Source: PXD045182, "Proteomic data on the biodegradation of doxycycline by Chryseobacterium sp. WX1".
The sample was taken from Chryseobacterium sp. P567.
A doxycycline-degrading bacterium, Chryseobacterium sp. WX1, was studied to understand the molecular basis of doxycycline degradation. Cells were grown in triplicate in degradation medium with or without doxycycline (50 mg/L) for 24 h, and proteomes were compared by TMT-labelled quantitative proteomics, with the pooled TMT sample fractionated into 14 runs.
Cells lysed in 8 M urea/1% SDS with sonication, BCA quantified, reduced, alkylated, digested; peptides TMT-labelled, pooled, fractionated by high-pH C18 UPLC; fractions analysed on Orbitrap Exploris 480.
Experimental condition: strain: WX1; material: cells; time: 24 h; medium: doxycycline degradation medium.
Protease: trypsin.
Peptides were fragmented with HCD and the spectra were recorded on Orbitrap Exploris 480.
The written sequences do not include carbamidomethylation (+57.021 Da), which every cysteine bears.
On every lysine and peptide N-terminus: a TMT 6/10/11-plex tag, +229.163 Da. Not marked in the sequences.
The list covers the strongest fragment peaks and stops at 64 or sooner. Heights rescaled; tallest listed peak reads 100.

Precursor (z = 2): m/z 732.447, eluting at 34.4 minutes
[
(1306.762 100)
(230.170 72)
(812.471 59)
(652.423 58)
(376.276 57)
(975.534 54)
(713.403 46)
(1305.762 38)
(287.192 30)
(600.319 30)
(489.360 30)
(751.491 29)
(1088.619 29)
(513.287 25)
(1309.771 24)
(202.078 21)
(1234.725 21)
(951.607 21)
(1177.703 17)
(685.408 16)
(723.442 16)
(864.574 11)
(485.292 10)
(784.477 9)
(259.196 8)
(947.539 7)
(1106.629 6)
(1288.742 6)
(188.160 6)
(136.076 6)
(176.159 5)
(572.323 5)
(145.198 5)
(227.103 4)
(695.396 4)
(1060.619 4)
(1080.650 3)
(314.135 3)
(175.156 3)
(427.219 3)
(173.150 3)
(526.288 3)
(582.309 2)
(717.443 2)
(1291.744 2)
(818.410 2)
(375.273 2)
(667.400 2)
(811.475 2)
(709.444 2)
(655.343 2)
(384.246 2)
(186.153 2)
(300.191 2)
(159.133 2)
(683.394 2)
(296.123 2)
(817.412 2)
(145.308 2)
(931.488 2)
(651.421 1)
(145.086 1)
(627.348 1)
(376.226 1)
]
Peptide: GPESLVYIK [confident, 99%]
Formula: C63[13C]8H116N12[15N]2O18
Calculated mass: 1462.8801 Da
Backbone bonds with an ion: 8 of 8
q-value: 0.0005
Precursor neutral mass: 1462.879 Da
Residues the ladder does not order: none
Fragment assignments: 376.276 y1, 489.360 y2, 652.423 y3, 751.491 y4, 864.574 y5, 951.607 y6, 1080.650 y7, 1177.703 y8, 287.192 b1, 384.246 b2, 513.287 b3, 600.319 b4, 713.403 b5, 812.471 b6, 975.534 b7, 1088.619 b8, 582.309 b4-H2O, 695.396 b5-H2O, 259.196 a1, 485.292 a3, 572.323 a4, 685.408 a5, 784.477 a6, 947.539 a7, 1060.619 a8, 723.442 parent-H2O++, 227.103 int. PE, 296.123 int. PES-H2O, 300.191 int. SLV, 314.135 int. PES, 376.226 int. LVY, 427.219 int. PESL, 526.288 int. PESLV, 136.076 immonium Y, 230.170 whole tag